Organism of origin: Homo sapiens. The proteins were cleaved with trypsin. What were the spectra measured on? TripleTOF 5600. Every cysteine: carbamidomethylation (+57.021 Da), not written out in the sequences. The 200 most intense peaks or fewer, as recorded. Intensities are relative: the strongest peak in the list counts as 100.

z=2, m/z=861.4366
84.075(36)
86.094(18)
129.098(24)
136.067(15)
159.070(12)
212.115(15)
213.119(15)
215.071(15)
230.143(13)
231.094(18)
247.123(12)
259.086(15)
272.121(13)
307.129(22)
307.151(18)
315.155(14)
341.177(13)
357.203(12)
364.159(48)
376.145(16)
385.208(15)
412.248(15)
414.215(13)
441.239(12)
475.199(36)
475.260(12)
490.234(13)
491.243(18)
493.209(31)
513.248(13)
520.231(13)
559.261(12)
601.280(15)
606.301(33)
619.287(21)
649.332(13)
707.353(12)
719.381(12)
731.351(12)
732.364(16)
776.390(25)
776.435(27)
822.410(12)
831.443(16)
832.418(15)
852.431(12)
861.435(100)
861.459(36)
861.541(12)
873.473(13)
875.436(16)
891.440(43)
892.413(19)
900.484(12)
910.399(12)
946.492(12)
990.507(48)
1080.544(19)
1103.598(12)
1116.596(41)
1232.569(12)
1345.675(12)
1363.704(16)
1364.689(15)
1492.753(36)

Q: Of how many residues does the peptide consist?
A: It has 15 residues.

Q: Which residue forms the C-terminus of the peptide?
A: Lysine [K].

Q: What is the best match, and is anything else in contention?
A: KTEMEIVDGLIEGCK
Confidence: 99%
Also possible: none in contention

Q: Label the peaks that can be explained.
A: immonium L/I 86.09, y2 307.15, b3-H2O 341.18, y3 364.16, y4-H2O 475.20, b4 490.23, y4 493.21, b5-H2O 601.28, y5 606.30, b5 619.29, y6 719.38, b6 732.36, y7 776.39, b7 831.44, precursor-H2O^2 852.43, precursor^2 861.44, y8 891.44, y9 990.51, y10 1103.60, y12-H2O 1345.68

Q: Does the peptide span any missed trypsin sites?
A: 1, after K1.

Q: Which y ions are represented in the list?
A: y2, y3, y4, y5, y6, y7, y8, y9 and y10.